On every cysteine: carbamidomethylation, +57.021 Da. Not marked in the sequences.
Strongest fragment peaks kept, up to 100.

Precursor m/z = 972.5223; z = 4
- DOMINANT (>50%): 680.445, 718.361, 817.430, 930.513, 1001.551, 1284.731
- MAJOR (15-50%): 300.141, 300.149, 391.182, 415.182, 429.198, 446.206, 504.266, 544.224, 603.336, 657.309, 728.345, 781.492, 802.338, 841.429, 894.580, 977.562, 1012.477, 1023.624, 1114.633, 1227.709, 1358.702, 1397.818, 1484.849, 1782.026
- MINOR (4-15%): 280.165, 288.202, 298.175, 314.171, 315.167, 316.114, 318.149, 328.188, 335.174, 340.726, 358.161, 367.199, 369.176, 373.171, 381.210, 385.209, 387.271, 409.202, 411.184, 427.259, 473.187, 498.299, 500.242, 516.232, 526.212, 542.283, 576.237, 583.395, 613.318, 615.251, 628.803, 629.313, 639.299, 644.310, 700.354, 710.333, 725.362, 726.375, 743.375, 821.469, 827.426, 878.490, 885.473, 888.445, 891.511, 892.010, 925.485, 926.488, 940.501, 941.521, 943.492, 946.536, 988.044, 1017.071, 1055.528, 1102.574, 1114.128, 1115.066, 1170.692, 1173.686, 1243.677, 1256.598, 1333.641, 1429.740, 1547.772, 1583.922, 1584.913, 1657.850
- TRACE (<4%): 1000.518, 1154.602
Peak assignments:
391.18 → y3+ +EDK
504.27 → y4+ +I
603.34 → y5+ +V
718.36 → y6+ +D
817.43 → y7+ +V
930.51 → y8+ +L
1001.55 → y9+ +A
1114.63 → y10+ +L
1243.68 → y11+ +E
1358.70 → y12+ +D
1429.74 → y13+ +A
373.17 → y3-H2O+
700.35 → y6-H2O+
314.17 → ELA internal
316.11 → ADE internal
328.19 → LVD internal
358.16 → DEL internal
415.18 → DLAD internal
429.20 → LADE internal
Assignment: NKITVVGVGAVGM[+15.9949]ACAISILMKDLADELALVDVIEDK
Probability: 65%
Also possible: NKITVVGVGAVGMACAISILM[+15.9949]KDLADELALVDVIEDK 25%
The doubt is over which residue is modified.
From protein: L-lactate dehydrogenase A chain (LDHA, P00338)
Position in protein: 21-57
Neutral mass: 3886.060 Da

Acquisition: The origin of the sample is Homo sapiens. Conditions of this sample: material: cell line; strain: JHOS2. Peptides were fragmented with HCD.